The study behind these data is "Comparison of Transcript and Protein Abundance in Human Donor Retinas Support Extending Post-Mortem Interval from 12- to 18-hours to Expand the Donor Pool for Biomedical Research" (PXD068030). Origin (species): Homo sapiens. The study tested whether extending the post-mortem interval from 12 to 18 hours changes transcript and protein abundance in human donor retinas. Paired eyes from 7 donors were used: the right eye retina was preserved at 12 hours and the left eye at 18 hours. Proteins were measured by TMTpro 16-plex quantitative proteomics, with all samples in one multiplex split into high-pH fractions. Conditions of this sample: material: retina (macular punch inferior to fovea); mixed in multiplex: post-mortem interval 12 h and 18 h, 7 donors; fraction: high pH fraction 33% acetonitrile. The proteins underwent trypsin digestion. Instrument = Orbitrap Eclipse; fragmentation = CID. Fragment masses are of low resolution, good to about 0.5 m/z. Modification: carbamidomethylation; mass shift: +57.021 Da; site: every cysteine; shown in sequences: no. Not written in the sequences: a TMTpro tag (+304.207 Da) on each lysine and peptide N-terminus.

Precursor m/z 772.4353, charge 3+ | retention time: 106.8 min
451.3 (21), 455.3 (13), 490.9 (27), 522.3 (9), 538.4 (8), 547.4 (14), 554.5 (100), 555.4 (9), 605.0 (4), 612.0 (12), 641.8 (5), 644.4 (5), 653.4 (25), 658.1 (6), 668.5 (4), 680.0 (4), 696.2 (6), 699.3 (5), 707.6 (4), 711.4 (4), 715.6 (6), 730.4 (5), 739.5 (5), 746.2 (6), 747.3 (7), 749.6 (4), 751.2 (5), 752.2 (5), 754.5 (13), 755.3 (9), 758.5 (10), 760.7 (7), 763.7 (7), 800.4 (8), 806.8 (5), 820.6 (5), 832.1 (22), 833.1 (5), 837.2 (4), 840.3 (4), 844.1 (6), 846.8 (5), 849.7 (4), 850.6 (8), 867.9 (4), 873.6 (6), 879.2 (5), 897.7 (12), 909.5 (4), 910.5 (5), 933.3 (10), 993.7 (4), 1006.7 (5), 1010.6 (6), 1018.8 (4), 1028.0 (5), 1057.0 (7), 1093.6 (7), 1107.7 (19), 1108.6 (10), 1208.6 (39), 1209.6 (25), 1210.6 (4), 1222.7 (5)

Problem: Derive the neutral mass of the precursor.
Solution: 2314.284 Da, found by subtracting 1.00728 from the m/z and multiplying the difference by 3.

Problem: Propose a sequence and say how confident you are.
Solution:
#1 LSDFAAALDPPLFMAK: very high

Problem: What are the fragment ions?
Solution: y1 = 451.3, y2 = 522.3, y3 = 653.4, y4 = 800.4, y6 = 1010.6, y7 = 1107.7, y7^2+ = 554.5, y8 = 1222.7, y8^2+ = 612.0, y9^2+ = 668.5, b6 = 909.5, b6^2+ = 455.3, b7^2+ = 490.9, b8 = 1093.6, b8^2+ = 547.4, b9 = 1208.6, b12^2+ = 758.5, b13^2+ = 832.1, b14^2+ = 897.7, b15^2+ = 933.3, y7 13C = 1108.6, b9 13C = 1209.6

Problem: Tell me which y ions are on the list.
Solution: y1, y2, y3, y4, y6, y7, y8 and y9.

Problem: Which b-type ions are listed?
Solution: b6, b7, b8, b9, b12, b13, b14 and b15.

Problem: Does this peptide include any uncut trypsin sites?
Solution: None were missed.